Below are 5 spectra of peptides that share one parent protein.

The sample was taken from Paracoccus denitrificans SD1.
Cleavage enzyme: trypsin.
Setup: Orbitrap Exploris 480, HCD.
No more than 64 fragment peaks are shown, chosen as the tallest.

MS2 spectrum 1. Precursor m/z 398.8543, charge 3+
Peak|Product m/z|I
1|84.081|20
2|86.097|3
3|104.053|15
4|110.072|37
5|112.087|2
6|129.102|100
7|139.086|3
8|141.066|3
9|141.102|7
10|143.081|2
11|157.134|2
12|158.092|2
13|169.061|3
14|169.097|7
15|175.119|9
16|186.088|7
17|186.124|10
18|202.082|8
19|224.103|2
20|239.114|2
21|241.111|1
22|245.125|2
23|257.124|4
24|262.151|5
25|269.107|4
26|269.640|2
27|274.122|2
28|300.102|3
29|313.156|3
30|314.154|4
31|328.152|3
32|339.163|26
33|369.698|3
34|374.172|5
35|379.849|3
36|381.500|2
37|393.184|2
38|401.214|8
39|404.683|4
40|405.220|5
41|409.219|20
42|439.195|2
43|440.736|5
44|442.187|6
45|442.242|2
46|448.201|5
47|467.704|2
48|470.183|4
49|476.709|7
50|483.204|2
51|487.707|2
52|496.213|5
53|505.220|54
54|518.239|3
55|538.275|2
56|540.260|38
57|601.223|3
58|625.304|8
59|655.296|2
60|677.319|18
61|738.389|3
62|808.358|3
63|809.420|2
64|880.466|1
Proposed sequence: GKGGSMHMFSR
ID confidence: firm
Fragment matches: 175.119 [y1], 262.151 [y2], 409.219 [y3], 540.260 [y4], 677.319 [y5], 339.163 [y5++], 808.358 [y6], 404.683 [y6++], 448.201 [y7++], 476.709 [y8++], 505.220 [y9++], 379.849 [y10+++], 186.124 [b2], 518.239 [b6], 655.296 [b7], 328.152 [b7++], 158.092 [y1-NH3], 245.125 [y2-NH3], 439.195 [y7-H2O++], 467.704 [y8-H2O++], 496.213 [y9-H2O++], 169.097 [b2-NH3], 202.082 [int. GGS], 241.111 [int. MH-CO], 269.107 [int. MH], 84.081 [Imm-K-NH3], 104.053 [Imm-M], 110.072 [Imm-H], 112.087 [Imm-R-NH3]
Likely co-fragmented peptide: ANMAALSHPER (3+, m/z 399.53): 186.088 [b2], 401.214 [y3], 538.275 [y4], 625.304 [y5], 738.389 [y6], 880.466 [y8]

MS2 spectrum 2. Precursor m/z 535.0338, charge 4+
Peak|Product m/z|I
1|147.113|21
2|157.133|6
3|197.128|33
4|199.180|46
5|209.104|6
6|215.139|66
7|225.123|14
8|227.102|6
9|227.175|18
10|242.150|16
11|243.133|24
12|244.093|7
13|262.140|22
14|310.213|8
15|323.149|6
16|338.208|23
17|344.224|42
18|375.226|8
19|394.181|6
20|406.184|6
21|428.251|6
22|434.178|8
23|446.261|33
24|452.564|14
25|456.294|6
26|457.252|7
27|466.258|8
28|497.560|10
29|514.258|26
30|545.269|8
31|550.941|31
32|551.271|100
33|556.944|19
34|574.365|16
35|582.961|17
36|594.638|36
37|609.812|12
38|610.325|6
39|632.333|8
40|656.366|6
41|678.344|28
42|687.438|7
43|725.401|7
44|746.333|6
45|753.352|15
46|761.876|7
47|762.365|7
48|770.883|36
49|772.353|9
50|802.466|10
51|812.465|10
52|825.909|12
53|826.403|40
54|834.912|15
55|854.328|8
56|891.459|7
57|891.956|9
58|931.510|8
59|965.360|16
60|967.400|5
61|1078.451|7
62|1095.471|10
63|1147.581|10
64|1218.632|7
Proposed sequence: ELLLQGQHASEEDLKAIDK
ID confidence: firm
Fragment matches: 147.113 [y1], 262.140 [y2], 375.226 [y3], 446.261 [y4], 687.438 [y6], 344.224 [y6++], 802.466 [y7], 931.510 [y8], 466.258 [y8++], 1147.581 [y10], 1218.632 [y11], 609.812 [y11++], 678.344 [y12++], 452.564 [y12+++], 770.883 [y14++], 514.258 [y14+++], 834.912 [y15++], 556.944 [y15+++], 891.459 [y16++], 594.638 [y16+++], 632.333 [y17+++], 243.133 [b2], 428.251 [y4-H2O], 457.252 [y8-H2O++], 761.876 [y14-H2O++], 762.365 [y14-NH3++], 825.909 [y15-H2O++], 826.403 [y15-NH3++], 225.123 [b2-H2O], 338.208 [b3-H2O], 215.139 [a2], 199.180 [int. LL-CO], 209.104 [int. HA], 227.175 [int. LL], 242.150 [int. LQ], 323.149 [int. GQH], 394.181 [int. GQHA], 891.956 [y16++ isotope]

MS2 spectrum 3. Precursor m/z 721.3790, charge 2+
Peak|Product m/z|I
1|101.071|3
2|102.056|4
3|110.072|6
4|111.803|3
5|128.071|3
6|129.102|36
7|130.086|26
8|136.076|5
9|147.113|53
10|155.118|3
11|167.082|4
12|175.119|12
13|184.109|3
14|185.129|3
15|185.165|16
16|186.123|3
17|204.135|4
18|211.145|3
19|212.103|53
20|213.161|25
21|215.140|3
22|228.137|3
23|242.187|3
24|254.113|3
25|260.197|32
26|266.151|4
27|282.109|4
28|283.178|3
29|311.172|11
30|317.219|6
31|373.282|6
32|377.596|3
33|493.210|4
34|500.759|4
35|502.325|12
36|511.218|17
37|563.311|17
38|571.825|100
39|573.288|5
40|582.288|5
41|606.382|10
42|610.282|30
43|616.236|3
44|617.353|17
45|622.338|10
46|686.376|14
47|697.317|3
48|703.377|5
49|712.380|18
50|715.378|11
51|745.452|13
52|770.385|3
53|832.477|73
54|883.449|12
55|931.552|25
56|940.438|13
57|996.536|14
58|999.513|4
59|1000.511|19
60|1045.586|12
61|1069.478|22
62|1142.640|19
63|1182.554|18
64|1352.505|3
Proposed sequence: (-17.03)-QSTPNVSKDELLK
ID confidence: firm
Fragment matches: 147.113 [y1], 260.197 [y2], 373.282 [y3], 502.325 [y4], 617.353 [y5], 745.452 [y6], 832.477 [y7], 931.552 [y8], 1045.586 [y9], 1142.640 [y10], 571.825 [y10++], 622.338 [y11++], 511.218 [b5], 610.282 [b6], 697.317 [b7], 940.438 [b9], 1069.478 [b10], 1182.554 [b11], 129.102 [y1-H2O], 130.086 [y1-NH3], 242.187 [y2-H2O], 563.311 [y10-NH3++], 282.109 [b3-H2O], 493.210 [b5-H2O], 582.288 [a6], 712.380 [precursor-H2O++], 184.109 [int. PN-CO], 212.103 [int. PN], 311.172 [int. PNV], 101.071 [Imm-Q], 102.056 [Imm-E]

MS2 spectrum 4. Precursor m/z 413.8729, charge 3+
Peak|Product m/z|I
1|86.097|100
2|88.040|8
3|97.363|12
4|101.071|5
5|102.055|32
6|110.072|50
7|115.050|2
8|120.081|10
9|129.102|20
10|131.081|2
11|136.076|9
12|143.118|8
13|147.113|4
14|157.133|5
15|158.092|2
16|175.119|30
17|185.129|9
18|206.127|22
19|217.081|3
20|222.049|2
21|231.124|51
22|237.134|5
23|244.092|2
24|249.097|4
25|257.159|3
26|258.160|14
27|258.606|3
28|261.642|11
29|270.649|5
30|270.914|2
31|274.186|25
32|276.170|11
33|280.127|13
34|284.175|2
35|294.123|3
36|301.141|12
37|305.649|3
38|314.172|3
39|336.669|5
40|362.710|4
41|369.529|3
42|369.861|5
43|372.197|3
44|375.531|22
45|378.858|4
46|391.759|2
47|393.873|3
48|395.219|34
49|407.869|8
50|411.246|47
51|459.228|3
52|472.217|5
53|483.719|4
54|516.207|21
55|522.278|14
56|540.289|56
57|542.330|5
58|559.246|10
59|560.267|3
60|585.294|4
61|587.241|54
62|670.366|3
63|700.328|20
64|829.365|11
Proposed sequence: DERDAIEHVR
ID confidence: firm
Fragment matches: 175.119 [y1], 274.186 [y2], 411.246 [y3], 206.127 [y3++], 540.289 [y4], 270.649 [y4++], 362.710 [y6++], 375.531 [y9+++], 516.207 [b4], 258.606 [b4++], 587.241 [b5], 294.123 [b5++], 700.328 [b6], 829.365 [b7], 483.719 [b8++], 158.092 [y1-NH3], 257.159 [y2-NH3], 522.278 [y4-H2O], 261.642 [y4-H2O++], 88.040 [a1], 217.081 [a2], 559.246 [a5], 407.869 [precursor-H2O+++], 157.133 [int. AI-CO], 185.129 [int. AI], 237.134 [int. HV], 314.172 [int. AIE], 472.217 [int. ERDA], 86.097 [Imm-L/I], 102.055 [Imm-E], 110.072 [Imm-H]

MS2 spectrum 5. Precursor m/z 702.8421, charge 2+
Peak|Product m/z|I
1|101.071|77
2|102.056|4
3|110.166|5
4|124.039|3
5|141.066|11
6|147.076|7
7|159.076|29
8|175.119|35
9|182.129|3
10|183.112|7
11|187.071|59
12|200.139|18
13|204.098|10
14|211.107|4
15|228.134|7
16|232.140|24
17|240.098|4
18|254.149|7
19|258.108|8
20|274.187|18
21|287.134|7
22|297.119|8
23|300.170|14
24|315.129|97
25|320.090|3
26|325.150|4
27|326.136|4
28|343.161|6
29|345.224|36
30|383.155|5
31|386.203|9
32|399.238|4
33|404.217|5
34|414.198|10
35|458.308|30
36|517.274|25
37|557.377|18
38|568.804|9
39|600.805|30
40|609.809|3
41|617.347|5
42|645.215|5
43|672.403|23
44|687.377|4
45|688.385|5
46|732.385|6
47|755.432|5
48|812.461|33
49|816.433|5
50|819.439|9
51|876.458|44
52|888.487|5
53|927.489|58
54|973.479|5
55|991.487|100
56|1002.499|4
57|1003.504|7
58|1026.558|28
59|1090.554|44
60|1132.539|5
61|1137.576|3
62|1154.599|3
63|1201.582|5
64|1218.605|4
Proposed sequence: GEQVDGM(+15.99)DVLAVR
ID confidence: firm
Fragment matches: 175.119 [y1], 274.187 [y2], 345.224 [y3], 458.308 [y4], 557.377 [y5], 672.403 [y6], 819.439 [y7], 876.458 [y8], 991.487 [y9], 1090.554 [y10], 1218.605 [y11], 609.809 [y11++], 187.071 [b2], 315.129 [b3], 414.198 [b4], 812.461 [y8-CH4SO], 927.489 [y9-CH4SO], 973.479 [y9-H2O], 1026.558 [y10-CH4SO], 1201.582 [y11-NH3], 600.805 [y11-H2O++], 297.119 [b3-H2O], 159.076 [a2], 287.134 [a3], 386.203 [a4], 200.139 [int. QV-CO], 228.134 [int. QV], 240.098 [int. EQ-H2O], 258.108 [int. EQ], 320.090 [int. DGM(+15.99)], 343.161 [int. QVD], 101.071 [Imm-Q], 102.056 [Imm-E]

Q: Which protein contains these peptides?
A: Pyruvate dehydrogenase E1 component subunit alpha (pdhA, A1B8W4).

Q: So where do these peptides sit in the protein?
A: QSTPNVSKDELLK (9-21), GKGGSMHMFSR (106-116), GEQVDGMDVLAVR (213-225), DERDAIEHVR (273-282), ELLLQGQHASEEDLKAIDK (283-301).

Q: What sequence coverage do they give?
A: They account for 66 of the protein's 343 residues (19%).